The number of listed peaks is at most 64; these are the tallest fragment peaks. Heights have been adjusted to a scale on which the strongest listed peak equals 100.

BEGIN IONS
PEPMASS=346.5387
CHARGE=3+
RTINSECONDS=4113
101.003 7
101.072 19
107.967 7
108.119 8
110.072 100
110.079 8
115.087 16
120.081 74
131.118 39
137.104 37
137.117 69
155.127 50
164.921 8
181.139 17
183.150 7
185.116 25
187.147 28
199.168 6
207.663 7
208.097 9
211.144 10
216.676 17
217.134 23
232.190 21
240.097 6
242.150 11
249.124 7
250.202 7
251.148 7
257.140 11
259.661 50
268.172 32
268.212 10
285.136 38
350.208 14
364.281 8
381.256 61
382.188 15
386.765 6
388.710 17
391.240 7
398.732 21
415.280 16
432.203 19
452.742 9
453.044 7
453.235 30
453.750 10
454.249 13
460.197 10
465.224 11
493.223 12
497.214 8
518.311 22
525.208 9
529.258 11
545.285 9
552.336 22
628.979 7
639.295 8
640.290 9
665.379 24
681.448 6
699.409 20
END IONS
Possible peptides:
1. IQPFHFIK[Label:13C(6)15N(2)] 99%
Chemical formula: C46[13C]6H76N10[15N]2O10; Precursor mass error: -0.6 ppm; Matched intensity: 41%; Cleavages seen: 6 of 7; Measured neutral mass: 1036.594 Da; Order not fixed by the main ion series: I1-Q2
Explained peaks: [(101.07, "immonium Q"), (110.07, "immonium H"), (120.08, "immonium F"), (137.12, "y1-18"), (155.13, "y1"), (242.15, "b2"), (250.20, "y2-18"), (268.21, "y2"), (350.21, "y5^2"), (382.19, "int(PFH)"), (398.73, "y6^2"), (415.28, "y3"), (432.20, "int(FHF)"), (454.25, "y7-17^2"), (529.26, "int(PFHF)"), (545.29, "int(FHFI)"), (552.34, "y4"), (699.41, "y5")]

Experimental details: The sample derives from Homo sapiens. Recorded for this sample: strain: SNU-1; material: cells; health: stomach cancer; fraction: fraction 7. Proteolytic enzyme: trypsin. Instrument: Q Exactive; fragmentation: HCD.